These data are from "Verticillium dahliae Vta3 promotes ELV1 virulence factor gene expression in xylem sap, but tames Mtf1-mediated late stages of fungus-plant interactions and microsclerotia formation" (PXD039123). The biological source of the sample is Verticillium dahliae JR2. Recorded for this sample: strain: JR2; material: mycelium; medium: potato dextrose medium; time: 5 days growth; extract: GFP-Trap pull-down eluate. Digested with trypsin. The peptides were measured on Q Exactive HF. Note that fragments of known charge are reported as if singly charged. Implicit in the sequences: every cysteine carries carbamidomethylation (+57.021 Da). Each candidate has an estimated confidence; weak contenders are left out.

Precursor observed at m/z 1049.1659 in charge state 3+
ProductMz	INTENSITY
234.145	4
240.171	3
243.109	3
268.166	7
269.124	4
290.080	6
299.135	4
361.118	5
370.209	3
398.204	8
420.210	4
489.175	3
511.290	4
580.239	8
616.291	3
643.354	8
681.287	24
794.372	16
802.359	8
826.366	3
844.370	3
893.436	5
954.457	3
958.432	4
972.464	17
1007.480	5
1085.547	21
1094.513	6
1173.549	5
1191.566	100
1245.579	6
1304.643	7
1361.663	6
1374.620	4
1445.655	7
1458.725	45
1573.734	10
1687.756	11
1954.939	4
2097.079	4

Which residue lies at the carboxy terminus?
Lysine, K.

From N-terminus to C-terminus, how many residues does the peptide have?
Residue count: 30.

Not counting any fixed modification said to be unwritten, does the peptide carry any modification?
Nope.

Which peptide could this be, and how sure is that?
KLSGDDADGLLCEAQNPGLPSNVITCGESK - 0.99

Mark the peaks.
- y2, 234.15
- internal QN, 243.11
- internal PGL, 268.17
- internal NPG, 269.12
- internal CE, 290.08
- internal PSN, 299.14
- internal CEA, 361.12
- internal PSNV, 398.20
- y4, 420.21
- internal CEAQ, 489.18
- internal PSNVI, 511.29
- y5, 580.24
- b6, 616.29
- y6, 681.29
- y7, 794.37
- b8, 802.36
- y8, 893.44
- b10-18, 954.46
- b10, 972.46
- y9, 1007.48
- b11, 1085.55
- y10, 1094.51
- y11-18, 1173.55
- y11, 1191.57
- b12, 1245.58
- y12, 1304.64
- y13, 1361.66
- b13, 1374.62
- b14, 1445.66
- y14, 1458.73
- b16, 1687.76

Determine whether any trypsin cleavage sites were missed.
1 found, after K1.